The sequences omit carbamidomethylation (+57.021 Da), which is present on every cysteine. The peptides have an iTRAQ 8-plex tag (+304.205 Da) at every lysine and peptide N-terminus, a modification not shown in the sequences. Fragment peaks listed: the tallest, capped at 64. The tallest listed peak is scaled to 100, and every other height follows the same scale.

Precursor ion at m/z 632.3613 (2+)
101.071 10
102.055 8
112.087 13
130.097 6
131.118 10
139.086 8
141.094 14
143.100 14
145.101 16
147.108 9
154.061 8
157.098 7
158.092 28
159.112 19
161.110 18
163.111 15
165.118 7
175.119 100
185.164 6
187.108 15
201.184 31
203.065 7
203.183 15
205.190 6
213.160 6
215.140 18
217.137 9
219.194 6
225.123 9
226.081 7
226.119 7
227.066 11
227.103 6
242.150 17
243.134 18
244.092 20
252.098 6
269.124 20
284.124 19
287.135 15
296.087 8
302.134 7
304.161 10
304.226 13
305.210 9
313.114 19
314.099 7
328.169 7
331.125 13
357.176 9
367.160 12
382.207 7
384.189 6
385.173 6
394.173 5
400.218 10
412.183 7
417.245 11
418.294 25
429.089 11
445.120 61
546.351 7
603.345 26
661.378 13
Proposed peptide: LQDSVLER
Estimated probability: 0.99
Bonds covered: 6 of 7 | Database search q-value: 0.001 | Order not fixed by the main ion series: S4-V5
Labelled peaks:
immonium Q: 101.071
immonium E: 102.055
immonium R-17: 112.087
y1-17: 158.092
y1: 175.119
internal-DSV-18: 284.124
y2-17: 287.135
internal-DSV: 302.134
y2: 304.161
whole tag: 305.210
internal-QDS-18: 313.114
internal-QDS: 331.125
y3-17: 400.218
y3: 417.245
b1: 418.294
b2: 546.351
y5: 603.345
b3: 661.378

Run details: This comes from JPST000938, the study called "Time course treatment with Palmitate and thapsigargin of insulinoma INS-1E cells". The specimen is from Rattus rattus. The sample: material: INS-1E insulinoma cells; strain: INS-1E. Digested with trypsin. These are HCD spectra acquired on LTQ Orbitrap Velos.